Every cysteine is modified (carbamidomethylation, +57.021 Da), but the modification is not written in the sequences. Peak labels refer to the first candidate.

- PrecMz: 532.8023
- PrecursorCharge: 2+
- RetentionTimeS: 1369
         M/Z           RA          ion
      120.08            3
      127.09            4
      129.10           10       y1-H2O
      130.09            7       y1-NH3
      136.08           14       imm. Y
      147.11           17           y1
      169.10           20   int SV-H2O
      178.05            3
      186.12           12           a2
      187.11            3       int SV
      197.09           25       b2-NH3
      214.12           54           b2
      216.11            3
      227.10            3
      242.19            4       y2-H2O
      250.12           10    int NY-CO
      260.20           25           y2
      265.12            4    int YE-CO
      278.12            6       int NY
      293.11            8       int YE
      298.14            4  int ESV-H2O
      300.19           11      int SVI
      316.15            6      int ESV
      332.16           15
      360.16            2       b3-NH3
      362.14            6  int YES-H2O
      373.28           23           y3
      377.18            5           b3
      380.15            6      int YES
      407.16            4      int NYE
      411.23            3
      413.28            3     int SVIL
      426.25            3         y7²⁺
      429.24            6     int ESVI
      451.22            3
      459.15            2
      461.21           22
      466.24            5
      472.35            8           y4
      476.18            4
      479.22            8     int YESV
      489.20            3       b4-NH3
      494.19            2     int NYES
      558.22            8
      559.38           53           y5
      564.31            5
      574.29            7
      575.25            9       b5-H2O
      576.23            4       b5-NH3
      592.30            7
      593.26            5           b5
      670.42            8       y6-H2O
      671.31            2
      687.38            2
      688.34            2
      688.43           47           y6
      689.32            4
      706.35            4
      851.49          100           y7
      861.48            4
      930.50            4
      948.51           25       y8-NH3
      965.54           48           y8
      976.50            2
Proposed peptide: VNYESVILK 99%
Mods: none | Formula: C49H81N11O15 | Calculated monoisotopic mass: 1063.5914 Da | Precursor error: -1.2 ppm | Intensity explained: 84% | Bond coverage: 8 of 8 | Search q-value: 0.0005 | Precursor neutral mass: 1063.590 Da | Order not fixed by the main ion series: none

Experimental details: Source organism: Candidatus Kuenenia stuttgartensis. Sample details: run type: fraction series; strain: CSTR1; material: cell extract; extract: size exclusion fraction F17 (0.5 mL); fraction: F17. Proteolysis: trypsin. Fragmentation was carried out by HCD, with Orbitrap Fusion as the instrument.